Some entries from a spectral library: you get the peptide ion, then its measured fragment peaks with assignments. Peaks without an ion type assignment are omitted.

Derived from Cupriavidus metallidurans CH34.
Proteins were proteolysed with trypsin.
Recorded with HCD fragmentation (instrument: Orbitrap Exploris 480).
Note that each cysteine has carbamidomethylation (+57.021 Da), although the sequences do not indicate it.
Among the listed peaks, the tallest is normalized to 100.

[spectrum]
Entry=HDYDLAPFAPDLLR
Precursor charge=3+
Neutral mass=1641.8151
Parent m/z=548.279
#mass/charge,int,label
175.119,65.66,y1
253.092,44.32,b2
300.156,15.23,int. DLA
307.187,26.68,y5++
326.172,20.24,int. PDL
398.144,14.34,b3-H2O
401.286,41.65,y3
416.160,10.69,b3
513.172,11.00,b4-H2O
516.317,25.79,y4
531.181,71.69,b4
596.339,14.13,y5-NH3
613.366,100.00,y5
644.265,49.70,b5
684.408,59.09,y6
687.311,13.83,a6
715.303,99.31,b6
831.476,54.94,y7
928.530,47.92,y8
Estimated confidence: near certain, 99%

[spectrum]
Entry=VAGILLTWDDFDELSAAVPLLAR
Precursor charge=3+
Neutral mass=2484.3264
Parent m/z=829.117
#mass/charge,int,label
171.113,15.89,b2
175.119,31.07,y1
183.113,7.54,int. LS-H2O
183.149,10.17,int. PL-CO
185.129,10.82,int. LA
187.145,11.06,int. LT-CO
197.129,8.02,int. VP
199.180,8.13,int. IL-CO
201.123,7.70,int. LS
211.144,15.11,int. PL
215.139,16.68,int. LT
227.176,8.18,int. IL
228.134,23.71,b3
230.115,10.26,int. SAA
242.150,17.22,int. AGI
245.076,13.98,int. DE
263.104,6.77,int. DF
284.196,15.77,int. GIL
285.193,8.35,y5++
313.225,14.16,a4
324.230,9.76,int. PLL
339.203,22.95,int. AAVP
341.219,14.50,b4
355.234,16.31,int. AGIL
426.310,9.23,a5
454.305,11.57,b5
539.396,6.34,a6
552.352,10.72,y5-NH3
567.388,10.29,b6
569.377,100.00,y5
739.484,53.54,y7
810.522,34.17,y8
879.542,6.65,y9-H2O
897.554,64.19,y9
969.554,6.86,b9
1010.642,9.40,y10
Estimated confidence: near certain, 99%

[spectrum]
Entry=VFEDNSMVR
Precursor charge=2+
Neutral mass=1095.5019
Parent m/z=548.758
#mass/charge,int,label
120.081,100.00,Imm-F
175.119,16.71,y1
219.149,35.69,a2
247.144,8.21,b2
606.303,16.30,y5
721.330,21.15,y6
832.361,5.78,y7-H2O
850.371,44.51,y7
997.443,22.68,y8
Estimated confidence: near certain, 99%